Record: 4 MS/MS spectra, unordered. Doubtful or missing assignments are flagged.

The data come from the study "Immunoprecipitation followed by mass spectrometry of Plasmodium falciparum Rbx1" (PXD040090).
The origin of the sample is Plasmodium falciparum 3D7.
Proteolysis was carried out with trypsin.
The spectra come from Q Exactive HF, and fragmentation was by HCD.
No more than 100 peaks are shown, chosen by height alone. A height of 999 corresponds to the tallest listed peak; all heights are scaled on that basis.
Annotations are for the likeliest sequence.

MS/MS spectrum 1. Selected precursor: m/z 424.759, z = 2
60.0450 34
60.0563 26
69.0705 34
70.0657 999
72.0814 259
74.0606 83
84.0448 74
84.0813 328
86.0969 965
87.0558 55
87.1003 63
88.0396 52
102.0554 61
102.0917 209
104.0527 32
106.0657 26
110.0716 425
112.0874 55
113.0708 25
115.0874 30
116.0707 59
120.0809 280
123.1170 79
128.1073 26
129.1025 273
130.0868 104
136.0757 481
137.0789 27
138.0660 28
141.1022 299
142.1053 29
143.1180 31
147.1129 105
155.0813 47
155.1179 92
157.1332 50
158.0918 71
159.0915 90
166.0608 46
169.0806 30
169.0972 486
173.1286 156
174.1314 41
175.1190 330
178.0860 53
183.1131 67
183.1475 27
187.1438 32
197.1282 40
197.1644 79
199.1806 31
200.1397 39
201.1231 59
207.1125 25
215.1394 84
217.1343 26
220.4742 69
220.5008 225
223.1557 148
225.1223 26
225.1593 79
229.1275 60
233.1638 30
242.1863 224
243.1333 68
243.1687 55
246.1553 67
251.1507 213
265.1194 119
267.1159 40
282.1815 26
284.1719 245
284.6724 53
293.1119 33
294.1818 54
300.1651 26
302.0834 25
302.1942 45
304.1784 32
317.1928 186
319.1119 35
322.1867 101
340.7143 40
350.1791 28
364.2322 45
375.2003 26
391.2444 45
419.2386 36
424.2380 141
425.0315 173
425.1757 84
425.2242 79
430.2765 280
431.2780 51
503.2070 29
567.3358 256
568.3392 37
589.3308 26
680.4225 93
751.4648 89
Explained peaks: nothing assigned
Ranking: no reliable match
Measured neutral mass: 847.503 Da

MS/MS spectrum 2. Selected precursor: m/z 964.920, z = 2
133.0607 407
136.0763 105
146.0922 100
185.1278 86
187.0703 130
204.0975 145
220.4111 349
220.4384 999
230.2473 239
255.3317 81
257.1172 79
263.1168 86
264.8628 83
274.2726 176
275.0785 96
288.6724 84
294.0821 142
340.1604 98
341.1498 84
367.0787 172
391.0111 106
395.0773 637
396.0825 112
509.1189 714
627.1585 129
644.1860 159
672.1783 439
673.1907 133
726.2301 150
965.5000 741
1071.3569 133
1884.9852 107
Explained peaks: nothing assigned
Ranking: no confident match
Measured neutral mass: 1927.825 Da

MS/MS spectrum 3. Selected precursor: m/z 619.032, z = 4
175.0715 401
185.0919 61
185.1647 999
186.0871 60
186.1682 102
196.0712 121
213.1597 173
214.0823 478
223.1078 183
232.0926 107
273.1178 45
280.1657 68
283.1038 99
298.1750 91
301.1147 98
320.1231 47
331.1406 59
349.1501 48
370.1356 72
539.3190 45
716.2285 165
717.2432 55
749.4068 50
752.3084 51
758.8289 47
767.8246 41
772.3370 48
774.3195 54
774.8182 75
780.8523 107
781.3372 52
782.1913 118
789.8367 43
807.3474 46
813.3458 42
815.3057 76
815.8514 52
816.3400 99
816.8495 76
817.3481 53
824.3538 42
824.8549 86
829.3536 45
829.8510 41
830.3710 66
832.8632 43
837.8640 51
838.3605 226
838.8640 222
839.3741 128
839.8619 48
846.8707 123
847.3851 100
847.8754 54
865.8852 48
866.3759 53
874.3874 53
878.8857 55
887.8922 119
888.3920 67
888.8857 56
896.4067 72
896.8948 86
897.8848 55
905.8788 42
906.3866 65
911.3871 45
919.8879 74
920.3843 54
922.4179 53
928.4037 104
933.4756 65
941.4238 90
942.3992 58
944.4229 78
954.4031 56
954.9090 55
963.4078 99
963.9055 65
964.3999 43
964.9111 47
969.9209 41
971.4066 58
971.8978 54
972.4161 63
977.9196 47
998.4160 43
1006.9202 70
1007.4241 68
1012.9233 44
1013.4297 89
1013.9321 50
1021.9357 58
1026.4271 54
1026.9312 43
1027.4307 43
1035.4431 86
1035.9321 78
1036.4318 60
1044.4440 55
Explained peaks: nothing assigned
Ranking: no peptide assigned
Measured neutral mass: 2472.099 Da

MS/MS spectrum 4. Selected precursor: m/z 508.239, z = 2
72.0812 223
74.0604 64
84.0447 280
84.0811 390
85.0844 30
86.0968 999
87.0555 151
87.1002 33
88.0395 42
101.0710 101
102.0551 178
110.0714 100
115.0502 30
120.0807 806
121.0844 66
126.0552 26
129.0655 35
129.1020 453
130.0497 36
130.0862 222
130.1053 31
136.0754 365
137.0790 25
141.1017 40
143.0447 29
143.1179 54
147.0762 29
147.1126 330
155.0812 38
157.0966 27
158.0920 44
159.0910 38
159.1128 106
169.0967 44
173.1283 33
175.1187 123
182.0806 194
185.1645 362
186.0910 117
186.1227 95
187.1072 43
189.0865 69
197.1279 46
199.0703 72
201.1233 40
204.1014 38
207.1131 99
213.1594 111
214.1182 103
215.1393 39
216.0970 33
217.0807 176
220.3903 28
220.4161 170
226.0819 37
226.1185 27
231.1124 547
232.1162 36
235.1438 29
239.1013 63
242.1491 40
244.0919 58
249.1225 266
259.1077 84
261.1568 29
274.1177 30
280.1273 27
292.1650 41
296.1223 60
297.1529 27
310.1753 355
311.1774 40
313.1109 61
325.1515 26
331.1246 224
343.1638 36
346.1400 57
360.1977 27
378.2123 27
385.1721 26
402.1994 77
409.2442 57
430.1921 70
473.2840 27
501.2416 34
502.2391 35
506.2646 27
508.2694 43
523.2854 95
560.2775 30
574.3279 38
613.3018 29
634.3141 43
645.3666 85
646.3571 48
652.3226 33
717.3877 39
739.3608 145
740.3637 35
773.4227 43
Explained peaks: 147.1126 [y1]; 310.1753 [y2]; 409.2442 [y3]; 523.2854 [y4]; 652.3226 [y5]; 739.3608 [y6]; 129.1020 [y1-H2O]; 130.0862 [y1-NH3]; 292.1650 [y2-H2O]; 506.2646 [y4-NH3]; 634.3141 [y5-H2O]; 259.1077 [b2-H2O]; 346.1400 [b3-H2O]; 102.0551 [a1]; 249.1225 [a2]; 313.1109 [internal SEN-H2O]; 331.1246 [internal SEN]; 430.1921 [internal SENV]; 72.0812 [immonium V]; 84.0447 [immonium E-H2O]; 84.0811 [immonium K-NH3]; 87.0555 [immonium N]; 120.0807 [immonium F]; 136.0754 [immonium Y]; 85.0844 [immonium K-NH3+i]; 121.0844 [immonium F+i]; 130.1053 [y1-H2O+i]; 137.0790 [immonium Y+i]; 311.1774 [y2+i]; 740.3637 [y6+i]
Ranking:
- EFSENVYK	confident, 98%
Molecular formula: C46H66N10O16
Measured neutral mass: 1014.463 Da